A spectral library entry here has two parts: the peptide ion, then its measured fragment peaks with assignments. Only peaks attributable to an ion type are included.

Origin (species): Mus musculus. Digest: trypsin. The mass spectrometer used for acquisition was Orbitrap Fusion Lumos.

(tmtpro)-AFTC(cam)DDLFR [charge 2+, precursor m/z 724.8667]
112.088 5.57 <imm. R-NH3>
120.081 37.00 <imm. F>
158.094 12.46 <y1-NH3>
175.120 75.12 <y1>
276.067 5.15 <internal C(cam)D>
305.163 17.01 <y2-NH3>
305.215 16.30 <tag ion>
322.190 12.49 <y2>
348.258 7.39 <a1>
376.252 24.01 <b1>
377.112 5.70 <internal TC(cam)D>
391.092 17.69 <internal C(cam)DD>
435.274 100.00 <y3>
492.145 12.06 <internal TC(cam)DD>
523.323 15.51 <b2>
550.302 66.02 <y4>
606.362 7.29 <b3-H2O>
624.371 9.37 <b3>
665.328 7.17 <y5>
899.422 8.51 <b5>
926.401 6.63 <y7>
1014.464 33.75 <b6>
1073.484 13.04 <y8>
1274.599 5.13 <b8>
Estimated confidence: near certain, 99%

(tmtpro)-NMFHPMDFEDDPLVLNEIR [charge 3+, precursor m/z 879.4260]
110.072 100.00 <imm. H>
120.081 18.97 <imm. F>
158.093 3.49 <y1-NH3>
175.120 10.17 <y1>
211.145 3.59 <internal PL>
213.088 4.71 <internal DP>
288.205 9.39 <y2>
305.216 11.59 <tag ion>
326.173 3.90 <internal DPL>
344.130 15.66 <internal PMD>
417.718 5.93 <b4 2+>
419.257 13.66 <b1>
522.309 5.40 <a2>
531.290 3.58 <y4>
550.300 28.61 <b2>
589.279 5.44 <b7 2+>
644.373 5.36 <y5>
669.371 13.50 <a3>
697.368 38.26 <b3>
806.430 8.84 <a4>
834.420 14.71 <b4>
953.583 51.95 <y8>
1068.605 8.02 <y9>
1183.623 4.63 <y10>
Estimated confidence: very likely, 90%